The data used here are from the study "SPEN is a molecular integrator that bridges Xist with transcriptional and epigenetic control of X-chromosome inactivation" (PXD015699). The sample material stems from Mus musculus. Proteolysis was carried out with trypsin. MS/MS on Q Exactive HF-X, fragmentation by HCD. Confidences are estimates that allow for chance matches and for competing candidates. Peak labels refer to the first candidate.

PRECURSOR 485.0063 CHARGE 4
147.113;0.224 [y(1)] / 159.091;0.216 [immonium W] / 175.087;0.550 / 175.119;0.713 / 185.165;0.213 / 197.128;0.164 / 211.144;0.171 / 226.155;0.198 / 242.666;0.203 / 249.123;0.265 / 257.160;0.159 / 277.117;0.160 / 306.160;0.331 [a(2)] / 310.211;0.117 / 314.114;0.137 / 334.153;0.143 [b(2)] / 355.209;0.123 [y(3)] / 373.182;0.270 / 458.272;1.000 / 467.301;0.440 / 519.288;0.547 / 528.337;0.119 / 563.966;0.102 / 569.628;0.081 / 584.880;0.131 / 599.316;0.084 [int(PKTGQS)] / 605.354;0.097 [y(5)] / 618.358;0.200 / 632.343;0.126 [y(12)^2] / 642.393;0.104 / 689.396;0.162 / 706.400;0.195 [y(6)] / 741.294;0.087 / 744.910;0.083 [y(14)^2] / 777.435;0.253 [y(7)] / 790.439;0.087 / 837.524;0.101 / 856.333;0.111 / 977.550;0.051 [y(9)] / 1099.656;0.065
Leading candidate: FWDPKTGQSLATLHAHK, probability 0.99
Modified residues: none; Elemental formula: C89H133N25O24; Calculated monoisotopic mass: 1935.9955 Da; Mass error: +0.3 ppm; Bond coverage: 9 of 16; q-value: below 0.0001; Protein: pre-mRNA 3' end processing protein WDR33 (Wdr33, Q8K4P0); Location: 272-288; Organism: Mus musculus; Residues whose order the peaks leave open: F1-W2, P4-K5, T6-Q8, S9-L10, L13-H14, A15-H16
Probable co-eluting peptide: VAGKPVLTAVSGVTR (3+, m/z 485.63): y(1) (175.119), y(5) (519.288), y(6) (618.358), y(7) (689.396), y(8) (790.439), b(9) (837.524)